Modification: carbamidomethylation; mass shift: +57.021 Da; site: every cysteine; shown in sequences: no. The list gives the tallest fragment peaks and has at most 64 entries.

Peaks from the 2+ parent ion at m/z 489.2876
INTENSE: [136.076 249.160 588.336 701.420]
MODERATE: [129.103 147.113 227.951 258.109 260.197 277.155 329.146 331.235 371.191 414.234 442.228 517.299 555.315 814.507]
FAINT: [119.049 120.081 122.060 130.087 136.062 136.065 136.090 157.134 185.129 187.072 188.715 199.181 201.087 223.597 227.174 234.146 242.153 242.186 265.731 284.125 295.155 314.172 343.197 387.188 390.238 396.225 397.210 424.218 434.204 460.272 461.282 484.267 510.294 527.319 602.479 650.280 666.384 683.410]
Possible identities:
  YILAGEALK, probability 99%
Modified residues: none
Molecular formula: C46H76N10O13
Monoisotopic mass: 976.5593 Da
Precursor mass error: +1.3 ppm
Bonds covered: 8 of 8
Precursor neutral mass: 976.561 Da
Residues the ladder does not order: none
Assignments: [(129.103, "y1-H2O"), (130.087, "y1-NH3"), (136.076, "immonium Y"), (147.113, "y1"), (157.134, "int. LA-CO"), (185.129, "int. LA"), (187.072, "int. GE"), (199.181, "int. IL-CO"), (201.087, "int. EA"), (227.174, "int. IL"), (242.153, "int. LAG"), (242.186, "y2-H2O"), (249.160, "a2"), (258.109, "int. AGE"), (260.197, "y2"), (277.155, "b2"), (314.172, "int. EAL"), (329.146, "int. AGEA"), (331.235, "y3"), (371.191, "int. LAGE"), (390.238, "b3"), (460.272, "y4"), (517.299, "y5"), (588.336, "y6"), (683.410, "y7-H2O"), (701.420, "y7"), (814.507, "y8")]

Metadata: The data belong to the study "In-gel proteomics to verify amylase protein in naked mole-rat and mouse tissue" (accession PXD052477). Organisms in this study: Mus musculus and Heterocephalus glaber. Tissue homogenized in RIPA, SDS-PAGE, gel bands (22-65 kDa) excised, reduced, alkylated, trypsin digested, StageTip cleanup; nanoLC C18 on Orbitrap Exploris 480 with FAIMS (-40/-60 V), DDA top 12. Recorded for this sample: extract: in-gel tryptic digest. Cleaved with trypsin. The fragmentation method was HCD, and the measurements were made on Orbitrap Exploris 480.